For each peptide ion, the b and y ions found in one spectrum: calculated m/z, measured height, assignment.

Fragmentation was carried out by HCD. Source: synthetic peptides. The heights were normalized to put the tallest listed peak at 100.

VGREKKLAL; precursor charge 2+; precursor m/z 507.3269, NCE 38
132.102 34 y(1)
203.139 52 y(2)
313.198 16 b(3)
349.719 57 b(6)^2+
406.261 94 b(7)^2+
441.780 68 b(8)^2+
570.336 54 b(5)
698.431 100 b(6)
811.515 23 b(7)
914.578 10 y(8)

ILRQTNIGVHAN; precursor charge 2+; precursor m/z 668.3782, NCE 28
133.061 11 y(1)
204.098 4 y(2)
341.157 37 y(3)
440.225 2 y(4)
448.769 4 b(8)^2+
497.247 9 y(5)
566.833 100 b(10)^2+
602.352 73 b(11)^2+
610.331 3 y(6)
839.510 10 b(7)
896.531 10 b(8)
995.600 61 b(9)

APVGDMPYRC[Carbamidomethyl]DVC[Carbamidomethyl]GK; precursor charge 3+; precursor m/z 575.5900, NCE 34
147.113 23 y(1)
169.097 33 b(2)
204.134 30 y(2)
232.120 2 y(4)^2+
268.166 3 b(3)
325.187 2 b(4)
364.165 31 y(3)
463.233 16 y(4)
577.758 23 y(9)^2+
578.260 16 y(5)
643.278 61 y(10)^2+
700.791 9 y(11)^2+
729.302 100 y(12)^2+
738.291 2 y(6)
778.836 62 y(13)^2+
827.363 7 y(14)^2+
894.392 3 y(7)
1057.455 2 y(8)
1154.508 12 y(9)
1262.529 2 b(11)

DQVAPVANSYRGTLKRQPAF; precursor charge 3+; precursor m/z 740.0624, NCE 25
166.086 1 y(1)
244.093 50 b(2)
343.161 36 b(3)
414.198 17 b(4)
712.394 2 y(12)^2+
769.415 2 y(13)^2+
804.934 3 y(14)^2+
854.468 3 y(15)^2+
902.995 100 y(16)^2+
938.513 57 y(17)^2+
988.047 32 y(18)^2+

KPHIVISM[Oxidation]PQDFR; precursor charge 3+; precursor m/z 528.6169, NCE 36
175.119 15 y(1)
226.155 13 b(2)
288.187 4 b(5)^2+
322.187 78 y(2)
331.666 15 y(5)^2+
344.729 5 b(6)^2+
363.214 6 b(3)
388.245 2 b(7)^2+
437.214 12 y(3)
476.298 13 b(4)
565.273 12 y(4)
575.366 19 b(5)
662.326 100 y(5)
688.450 5 b(6)
775.482 8 b(7)
896.393 2 y(7)

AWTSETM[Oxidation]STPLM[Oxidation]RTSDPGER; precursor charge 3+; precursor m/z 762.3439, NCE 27
175.119 5 y(1)
258.124 56 b(2)
359.171 12 b(3)
446.203 4 b(4)
458.236 100 y(4)
637.812 28 y(11)^2+
676.294 2 b(6)
688.335 6 y(12)^2+
731.851 23 y(13)^2+
805.369 18 y(14)^2+
855.893 42 y(15)^2+
856.885 20 b(15)^2+
920.414 21 y(16)^2+
963.930 50 y(17)^2+
1014.454 91 y(18)^2+

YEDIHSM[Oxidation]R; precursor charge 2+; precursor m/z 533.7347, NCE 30
175.119 35 y(1)
273.626 25 y(4)^2+
293.113 61 b(2)
322.154 6 y(2)
330.168 28 y(5)^2+
387.682 54 y(6)^2+
408.140 93 b(3)
409.186 50 y(3)
452.203 31 y(7)^2+
546.245 100 y(4)
658.283 12 b(5)
659.329 34 y(5)
774.356 69 y(6)
903.399 20 y(7)

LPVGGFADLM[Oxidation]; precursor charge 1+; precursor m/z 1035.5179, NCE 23
166.053 2 y(1)
211.144 3 b(2)
279.137 6 y(2)
310.213 2 b(3)
367.234 2 b(4)
394.164 5 y(3)
424.255 4 b(5)
465.201 7 y(4)
571.324 35 b(6)
612.270 11 y(5)
642.361 48 b(7)
669.291 13 y(6)
726.313 55 y(7)
757.388 100 b(8)
825.381 12 y(8)
870.472 96 b(9)
922.434 22 y(9)

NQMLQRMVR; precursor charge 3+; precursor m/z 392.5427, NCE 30
175.119 23 y(1)
243.109 6 b(2)
274.187 5 y(2)
281.168 11 y(4)^2+
345.197 44 y(5)^2+
401.739 100 y(6)^2+
405.228 8 y(3)
467.260 73 y(7)^2+
531.289 17 y(8)^2+
615.292 3 b(5)

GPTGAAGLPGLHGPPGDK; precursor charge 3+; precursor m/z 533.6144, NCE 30
147.113 22 y(1)
155.081 45 b(2)
256.129 23 b(3)
313.151 6 b(4)
354.177 16 y(7)^2+
384.188 11 b(5)
416.214 5 y(4)
439.230 5 y(9)^2+
487.756 100 y(10)^2+
513.267 22 y(5)
515.277 12 b(12)^2+
544.298 12 y(11)^2+
570.288 28 y(6)
572.809 36 y(12)^2+
608.328 63 y(13)^2+
625.330 6 b(8)
643.846 17 y(14)^2+
672.357 40 y(15)^2+
707.347 21 y(7)
722.881 35 y(16)^2+
820.431 5 y(8)
877.453 9 y(9)
974.505 69 y(10)

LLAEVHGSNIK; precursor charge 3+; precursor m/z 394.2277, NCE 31
147.113 34 y(1)
227.175 16 b(2)
260.197 8 y(2)
328.180 85 y(6)^2+
360.706 2 b(7)^2+
374.240 4 y(3)
377.714 47 y(7)^2+
442.235 20 y(8)^2+
461.272 9 y(4)
477.754 100 y(9)^2+
518.293 79 y(5)
534.296 31 y(10)^2+
655.352 75 y(6)
754.421 24 y(7)
883.463 12 y(8)
921.479 3 b(9)
954.500 6 y(9)

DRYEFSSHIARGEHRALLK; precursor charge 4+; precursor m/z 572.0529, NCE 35
147.113 100 y(1)
187.144 1 y(3)^2+
260.197 16 y(2)
272.135 14 b(2)
282.624 4 b(4)^2+
369.243 31 y(6)^2+
399.674 2 b(6)^2+
435.199 8 b(3)
444.318 2 y(4)
454.890 2 b(11)^3+
462.275 8 y(8)^2+
467.613 29 y(12)^3+
496.623 8 y(13)^3+
511.720 13 b(8)^2+
516.911 2 b(13)^3+
525.634 6 y(14)^3+
564.241 56 b(4)
574.657 8 y(15)^3+
575.844 38 y(10)^2+
614.631 8 b(15)^3+
632.386 70 y(11)^2+
638.310 12 b(16)^3+
676.005 28 b(17)^3+
700.915 34 y(12)^2+
711.310 20 b(5)
713.700 34 b(18)^3+
737.478 4 y(6)
744.431 25 y(13)^2+
774.863 15 b(13)^2+
787.947 14 y(14)^2+
798.342 8 b(6)
861.482 4 y(15)^2+
885.374 23 b(7)

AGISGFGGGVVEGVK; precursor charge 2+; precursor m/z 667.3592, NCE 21
129.066 1 b(2)
147.113 15 y(1)
242.150 24 b(3)
246.181 2 y(2)
303.203 15 y(3)
329.182 33 b(4)
344.205 1 y(7)^2+
386.203 17 b(5)
432.245 15 y(4)
474.761 4 y(10)^2+
503.272 2 y(11)^2+
531.314 12 y(5)
533.272 41 b(6)
546.788 51 y(12)^2+
590.293 10 b(7)
603.330 23 y(13)^2+
630.382 3 y(6)
631.841 8 y(14)^2+
647.315 5 b(8)
687.404 13 y(7)
704.336 1 b(9)
744.425 29 y(8)
801.446 100 y(9)
803.405 6 b(10)
902.473 7 b(11)
948.515 34 y(10)
1005.536 52 y(11)
1031.516 7 b(12)
1088.537 1 b(13)
1092.568 52 y(12)
1187.605 9 b(14)
1205.652 1 y(13)

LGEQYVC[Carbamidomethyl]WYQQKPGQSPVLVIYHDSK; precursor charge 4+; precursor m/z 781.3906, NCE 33
147.113 13 y(1)
171.113 53 b(2)
234.145 52 y(2)
300.155 40 b(3)
325.151 8 y(5)^2+
349.172 37 y(3)
381.693 8 y(6)^2+
428.214 34 b(4)
431.227 10 y(7)^2+
486.231 74 y(4)
487.769 13 y(8)^2+
585.830 18 y(10)^2+
591.277 33 b(5)
629.346 7 y(11)^2+
649.294 100 y(5)
690.346 24 b(6)
762.378 99 y(6)
770.412 30 y(14)^2+
811.739 5 y(20)^3+
834.459 16 y(15)^2+
850.376 16 b(7)
861.446 74 y(7)
898.489 6 y(16)^2+
962.518 8 y(17)^2+
974.531 60 y(8)
976.952 4 b(16)^2+
1036.456 12 b(8)
1044.050 14 y(18)^2+
1073.599 13 y(9)
1137.089 12 y(19)^2+
1170.652 29 y(10)
1199.519 3 b(9)
1217.105 10 y(20)^2+
1257.684 10 y(11)
1266.639 6 y(21)^2+
1539.817 24 y(14)